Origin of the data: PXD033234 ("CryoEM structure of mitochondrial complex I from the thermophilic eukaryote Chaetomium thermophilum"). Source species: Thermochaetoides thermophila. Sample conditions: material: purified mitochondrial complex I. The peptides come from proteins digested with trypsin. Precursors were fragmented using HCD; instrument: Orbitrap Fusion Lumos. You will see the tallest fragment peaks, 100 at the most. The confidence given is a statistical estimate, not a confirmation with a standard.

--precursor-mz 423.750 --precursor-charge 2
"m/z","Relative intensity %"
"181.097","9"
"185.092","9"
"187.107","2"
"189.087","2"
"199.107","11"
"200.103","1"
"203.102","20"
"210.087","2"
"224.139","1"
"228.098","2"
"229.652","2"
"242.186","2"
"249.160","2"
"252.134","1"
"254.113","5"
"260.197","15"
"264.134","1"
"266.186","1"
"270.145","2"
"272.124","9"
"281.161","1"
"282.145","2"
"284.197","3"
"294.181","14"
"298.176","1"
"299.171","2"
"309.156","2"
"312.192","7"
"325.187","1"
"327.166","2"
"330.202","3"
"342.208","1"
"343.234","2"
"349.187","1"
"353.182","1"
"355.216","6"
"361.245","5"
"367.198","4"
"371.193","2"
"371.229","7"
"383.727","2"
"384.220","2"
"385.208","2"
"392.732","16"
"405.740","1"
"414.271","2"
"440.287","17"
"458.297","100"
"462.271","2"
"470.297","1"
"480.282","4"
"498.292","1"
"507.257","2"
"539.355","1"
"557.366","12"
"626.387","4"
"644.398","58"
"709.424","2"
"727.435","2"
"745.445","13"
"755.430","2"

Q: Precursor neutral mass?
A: It is 845.485 Da, since (m/z − 1.00728) × 2 gives that value.

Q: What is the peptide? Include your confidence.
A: TTSVPTIK (secure)

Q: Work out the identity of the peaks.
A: {"260.197": "y2", "361.245": "y3", "458.297": "y4", "229.652": "y4 2+", "557.366": "y5", "644.398": "y6", "745.445": "y7", "203.102": "b2", "242.186": "y2-H2O", "343.234": "y3-H2O", "440.287": "y4-H2O", "539.355": "y5-H2O", "626.387": "y6-H2O", "727.435": "y7-H2O", "185.092": "b2-H2O", "272.124": "b3-H2O", "371.193": "b4-H2O", "181.097": "internal PT-H2O", "187.107": "internal SV", "189.087": "internal TS", "199.107": "internal PT", "294.181": "internal PTI-H2O", "298.176": "internal VPT", "312.192": "internal PTI", "385.208": "internal TSVP"}

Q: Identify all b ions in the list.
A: b2.

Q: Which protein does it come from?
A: sphingolipid C(9)-methyltransferase (CTHT_0071450, G0SFN1, Chaetomium thermophilum), residues 37 to 44.

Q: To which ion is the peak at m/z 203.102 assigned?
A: m/z 203.102 is due to b2, that is, the first 2 residues (TT), charge 1+.

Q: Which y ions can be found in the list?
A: y2, y3, y4, y5, y6 and y7.